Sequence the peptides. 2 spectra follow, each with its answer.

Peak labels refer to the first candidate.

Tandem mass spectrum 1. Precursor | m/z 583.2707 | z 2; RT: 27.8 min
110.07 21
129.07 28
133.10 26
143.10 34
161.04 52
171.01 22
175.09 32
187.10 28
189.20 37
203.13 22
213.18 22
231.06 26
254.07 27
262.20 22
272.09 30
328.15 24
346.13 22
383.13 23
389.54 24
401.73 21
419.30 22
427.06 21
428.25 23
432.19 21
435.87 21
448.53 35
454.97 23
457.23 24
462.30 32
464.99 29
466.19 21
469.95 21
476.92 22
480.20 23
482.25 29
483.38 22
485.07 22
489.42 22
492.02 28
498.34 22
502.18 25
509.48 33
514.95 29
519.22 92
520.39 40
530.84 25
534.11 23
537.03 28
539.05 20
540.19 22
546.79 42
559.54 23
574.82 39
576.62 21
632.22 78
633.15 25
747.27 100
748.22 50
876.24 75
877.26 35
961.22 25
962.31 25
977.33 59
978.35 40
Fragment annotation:
161.04: a2
171.01: b2-H2O
175.09: y1
189.20: b2
272.09: b3-H2O
432.19: y3
489.42: y8++
502.18: y4-NH3
519.22: y4
520.39: y4 isotope
534.11: b5
632.22: y5
633.15: y5 isotope
747.27: y6
748.22: y6 isotope
876.24: y7
877.26: y7 isotope
977.33: y8
978.35: y8 isotope
Proposed sequence: TSTEDISQER (confidence 99%)
Modifications: none; Mass error: +0.8 ppm; Explained intensity: 43%; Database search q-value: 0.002; Taxon: Plasmodium berghei

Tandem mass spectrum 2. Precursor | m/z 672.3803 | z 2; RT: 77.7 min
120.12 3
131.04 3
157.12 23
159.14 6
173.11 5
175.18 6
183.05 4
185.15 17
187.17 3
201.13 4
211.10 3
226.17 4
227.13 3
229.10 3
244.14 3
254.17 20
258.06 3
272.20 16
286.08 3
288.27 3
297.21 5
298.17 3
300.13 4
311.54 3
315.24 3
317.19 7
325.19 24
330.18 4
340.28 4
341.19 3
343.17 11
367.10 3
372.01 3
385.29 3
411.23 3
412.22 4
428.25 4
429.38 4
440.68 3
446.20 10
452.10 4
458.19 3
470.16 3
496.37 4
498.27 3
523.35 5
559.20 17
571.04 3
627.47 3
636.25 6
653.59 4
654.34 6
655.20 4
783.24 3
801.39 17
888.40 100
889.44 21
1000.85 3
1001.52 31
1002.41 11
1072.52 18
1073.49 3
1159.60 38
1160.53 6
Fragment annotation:
157.12: a2 or y1-H2O
175.18: y1
185.15: b2
229.10: y2-NH3
244.14: a3
254.17: b3-H2O
272.20: b3
300.13: y3-NH3
315.24: a4
317.19: y3
325.19: b4-H2O
343.17: b4
446.20: y4
559.20: y5
801.39: y7
888.40: y8
889.44: y8 isotope
1001.52: y9
1002.41: y9 isotope
1072.52: y10
1073.49: y10 isotope
1159.60: y11
1160.53: y11 isotope
Proposed sequence: ALSAISELIEAAR (confidence 99%)
Modifications: none; Mass error: +0.3 ppm; Explained intensity: 73%; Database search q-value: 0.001; Taxon: Plasmodium berghei

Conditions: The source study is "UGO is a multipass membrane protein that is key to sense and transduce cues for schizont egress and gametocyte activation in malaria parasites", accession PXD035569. The sample was sourced from Plasmodium berghei ANKA. The study examines how the guanylyl cyclase GCα is regulated in Plasmodium berghei, identifying membrane cofactors UGO and SLF needed for schizont egress and gametocyte stimulation. Co-immunoprecipitations from purified gametocytes were analysed by mass spectrometry to find GCα interaction partners. Experimental condition: strain: ANKA; material: purified gametocytes; extract: co-immunoprecipitation, on-bead trypsin digest. Protein digestion was performed with trypsin. Spectrometer: Orbitrap Fusion Lumos. Fragment masses are of low resolution, good to about 0.5 m/z.